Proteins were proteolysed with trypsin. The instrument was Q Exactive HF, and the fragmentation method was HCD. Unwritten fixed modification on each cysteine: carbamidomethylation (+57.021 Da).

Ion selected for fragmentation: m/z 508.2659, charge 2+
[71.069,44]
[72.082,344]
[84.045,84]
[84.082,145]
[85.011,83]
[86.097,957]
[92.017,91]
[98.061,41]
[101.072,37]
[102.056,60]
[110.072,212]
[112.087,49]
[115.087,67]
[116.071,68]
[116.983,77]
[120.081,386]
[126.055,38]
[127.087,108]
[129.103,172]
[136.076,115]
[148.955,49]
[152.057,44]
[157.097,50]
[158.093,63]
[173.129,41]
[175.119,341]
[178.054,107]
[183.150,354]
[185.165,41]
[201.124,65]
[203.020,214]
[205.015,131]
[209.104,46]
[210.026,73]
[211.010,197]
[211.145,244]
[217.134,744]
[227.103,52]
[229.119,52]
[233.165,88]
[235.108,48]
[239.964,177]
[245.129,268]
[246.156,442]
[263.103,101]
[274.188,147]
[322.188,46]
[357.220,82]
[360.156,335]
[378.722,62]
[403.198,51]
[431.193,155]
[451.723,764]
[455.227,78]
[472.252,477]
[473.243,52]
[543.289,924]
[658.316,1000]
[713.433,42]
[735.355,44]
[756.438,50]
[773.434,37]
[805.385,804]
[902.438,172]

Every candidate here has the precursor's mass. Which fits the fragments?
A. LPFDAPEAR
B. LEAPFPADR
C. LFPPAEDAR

Choice A (LPFDAPEAR). Tally of matched b and y ions: 11 for A, 3 for B and 5 for C.

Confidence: 99%
Explained peaks:
| m/z | ion |
|---|---|
| 658.316 | y6 |
| 86.097 | immonium L/I |
| 543.289 | y5 |
| 805.385 | y7 |
| 451.723 | y8++ |
| 217.134 | int(PF-CO) |
| 472.252 | y4 |
| 246.156 | y2 |
| 120.081 | immonium F |
| 183.150 | a2 |
| 175.119 | y1 |
| 360.156 | int(PFD) |
| 245.129 | int(PF) |
| 211.145 | b2 |
| 902.438 | y8 |
| 431.193 | int(PFDA) |
| 263.103 | int(FD) |
| 84.045 | immonium E-H2O |
| 455.227 | b4-H2O |
| 158.093 | y1-NH3 |
| 102.056 | immonium E |
| 227.103 | int(PE) |
| 473.243 | b4 |
| 403.198 | y7++ |
| 112.087 | immonium R-NH3 |
| 235.108 | int(FD-CO) |